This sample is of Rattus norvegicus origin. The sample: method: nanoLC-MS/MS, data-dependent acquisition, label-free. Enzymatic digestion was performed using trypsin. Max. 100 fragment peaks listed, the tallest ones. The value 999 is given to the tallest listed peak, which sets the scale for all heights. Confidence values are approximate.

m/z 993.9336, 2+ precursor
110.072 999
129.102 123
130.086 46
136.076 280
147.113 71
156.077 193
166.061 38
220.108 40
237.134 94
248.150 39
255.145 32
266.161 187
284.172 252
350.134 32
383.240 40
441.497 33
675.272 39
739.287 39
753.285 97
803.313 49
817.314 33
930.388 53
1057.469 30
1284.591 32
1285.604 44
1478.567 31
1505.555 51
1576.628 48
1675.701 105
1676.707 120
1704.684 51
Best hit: ADYESHNLYTC(cam)EVVHK, carrying a sodium ion in place of a proton (+21.982 Da) at an undetermined site 0.90
Observed mass: 1985.853 Da
Ion assignments:
- 147.113: y1
- 284.172: y2
- 383.240: y3
- 1057.469: y8
- 1284.591: y10
- 350.134: b3
- 817.314: b7
- 930.388: b8
- 1505.555: b12
- 753.285: b12++
- 129.102: y1-H2O
- 130.086: y1-NH3
- 266.161: y2-H2O
- 237.134: int. VH
- 110.072: immonium H
- 136.076: immonium Y
- 1285.604: y10 M+1